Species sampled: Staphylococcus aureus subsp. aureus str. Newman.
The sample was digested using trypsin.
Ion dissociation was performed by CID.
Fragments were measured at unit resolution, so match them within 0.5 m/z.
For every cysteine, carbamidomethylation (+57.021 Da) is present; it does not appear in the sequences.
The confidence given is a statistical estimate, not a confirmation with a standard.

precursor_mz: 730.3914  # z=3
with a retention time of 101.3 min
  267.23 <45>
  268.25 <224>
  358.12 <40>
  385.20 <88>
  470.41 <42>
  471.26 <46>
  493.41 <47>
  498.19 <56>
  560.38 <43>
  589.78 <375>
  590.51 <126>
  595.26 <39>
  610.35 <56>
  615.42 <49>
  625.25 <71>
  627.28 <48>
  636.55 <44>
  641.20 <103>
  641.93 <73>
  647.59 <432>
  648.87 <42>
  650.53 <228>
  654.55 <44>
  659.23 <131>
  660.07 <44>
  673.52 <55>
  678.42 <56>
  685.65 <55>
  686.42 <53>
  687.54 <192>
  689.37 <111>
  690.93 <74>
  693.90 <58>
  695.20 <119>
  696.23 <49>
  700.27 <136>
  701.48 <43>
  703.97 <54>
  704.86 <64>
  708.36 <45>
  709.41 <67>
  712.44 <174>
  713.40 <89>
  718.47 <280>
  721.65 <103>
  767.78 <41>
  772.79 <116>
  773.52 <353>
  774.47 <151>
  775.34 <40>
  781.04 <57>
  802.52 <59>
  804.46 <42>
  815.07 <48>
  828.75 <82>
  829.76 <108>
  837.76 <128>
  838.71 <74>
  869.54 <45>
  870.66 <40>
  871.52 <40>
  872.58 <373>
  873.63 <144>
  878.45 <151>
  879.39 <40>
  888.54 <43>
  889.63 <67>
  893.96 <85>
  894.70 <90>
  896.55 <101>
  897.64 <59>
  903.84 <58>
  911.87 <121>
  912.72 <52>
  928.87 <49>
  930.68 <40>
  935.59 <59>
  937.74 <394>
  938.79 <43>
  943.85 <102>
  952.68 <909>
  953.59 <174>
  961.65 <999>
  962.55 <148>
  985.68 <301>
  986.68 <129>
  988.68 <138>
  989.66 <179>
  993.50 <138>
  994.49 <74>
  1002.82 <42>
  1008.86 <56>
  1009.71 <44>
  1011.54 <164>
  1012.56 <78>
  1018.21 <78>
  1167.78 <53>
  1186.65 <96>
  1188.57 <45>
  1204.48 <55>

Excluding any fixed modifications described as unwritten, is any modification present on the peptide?
Yes, it has a heavy SILAC label on K6, a heavy SILAC label on K10 and a heavy SILAC label on K18.

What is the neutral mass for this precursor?
2188.152 Da, calculated as (m/z − 1.00728) × 3.

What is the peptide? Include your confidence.
EWSLEK[+8.0142]DDGK[+8.0142]LVYNIDLK[+8.0142]
Confidence: 0.99
Other candidates: none in contention

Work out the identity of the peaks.
m/z 268.25: y2
m/z 610.35: y5
m/z 773.52: y6
m/z 872.58: y7
m/z 985.68: y8
m/z 589.78: y10^2
m/z 647.59: y11^2
m/z 837.76: y14^2
m/z 893.96: y15^2
m/z 937.74: y16^2
m/z 687.54: y17^3
m/z 896.55: b7
m/z 1011.54: b8
m/z 961.65: b16^2
m/z 1018.21: b17^2
m/z 828.75: y14-18^2
m/z 385.20: b3-18
m/z 878.45: b7-18
m/z 993.50: b8-18
m/z 1186.65: b10-18
m/z 650.53: b11-18^2
m/z 952.68: b16-18^2
m/z 774.47: y6 iso1
m/z 873.63: y7 iso1
m/z 879.39: b7-18 iso1
m/z 897.64: b7 iso1
m/z 986.68: y8 iso1
m/z 1012.56: b8 iso1

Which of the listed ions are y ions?
y2, y5, y6, y7, y8, y10, y11, y14, y15, y16 and y17.

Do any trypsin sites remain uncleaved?
Count: 0.

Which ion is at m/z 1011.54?
The identity of the m/z 1011.54 peak is b8: the first 8 residues (EWSLEKDD), charge 1+.